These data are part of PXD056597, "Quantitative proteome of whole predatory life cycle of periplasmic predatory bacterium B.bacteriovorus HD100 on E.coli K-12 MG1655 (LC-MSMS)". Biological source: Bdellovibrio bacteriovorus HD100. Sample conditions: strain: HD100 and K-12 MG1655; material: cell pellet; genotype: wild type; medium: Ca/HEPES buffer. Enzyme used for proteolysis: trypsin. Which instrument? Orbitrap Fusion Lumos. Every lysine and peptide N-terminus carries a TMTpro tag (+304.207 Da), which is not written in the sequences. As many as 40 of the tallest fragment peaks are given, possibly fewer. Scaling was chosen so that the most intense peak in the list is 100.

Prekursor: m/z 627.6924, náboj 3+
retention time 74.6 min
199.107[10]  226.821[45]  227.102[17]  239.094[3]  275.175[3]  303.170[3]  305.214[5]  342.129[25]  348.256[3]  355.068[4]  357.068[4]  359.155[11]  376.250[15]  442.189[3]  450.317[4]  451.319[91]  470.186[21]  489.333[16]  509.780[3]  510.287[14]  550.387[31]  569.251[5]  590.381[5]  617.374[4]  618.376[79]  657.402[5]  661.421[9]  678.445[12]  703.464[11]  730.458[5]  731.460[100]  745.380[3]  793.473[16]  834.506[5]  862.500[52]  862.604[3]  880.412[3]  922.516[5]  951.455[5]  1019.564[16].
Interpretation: ALELMPEDQVK (0.99)
Molecular formula: C71[13C]14H143N15[15N]4O25S
Monoisotopic mass: 1880.0574 Da
Precursor mass error: -1.1 ppm
From protein: Putative dimethyladenosine transferase (Bd0447, Q6MQL8)
Order not fixed by the main ion series: none
Identified fragments: 199.107 = int. PE-CO, 227.102 = int. PE, 305.214 = tag ion, 342.129 = int. PED, 348.256 = a1, 376.250 = b1, 451.319 = y1, 470.186 = int. PEDQ, 489.333 = b2, 510.287 = y6^2, 550.387 = y2, 569.251 = int. PEDQV, 590.381 = a3, 618.376 = b3, 661.421 = y3-NH3, 678.445 = y3, 703.464 = a4, 731.460 = b4, 793.473 = y4, 834.506 = a5, 862.500 = b5, 922.516 = y5, 1019.564 = y6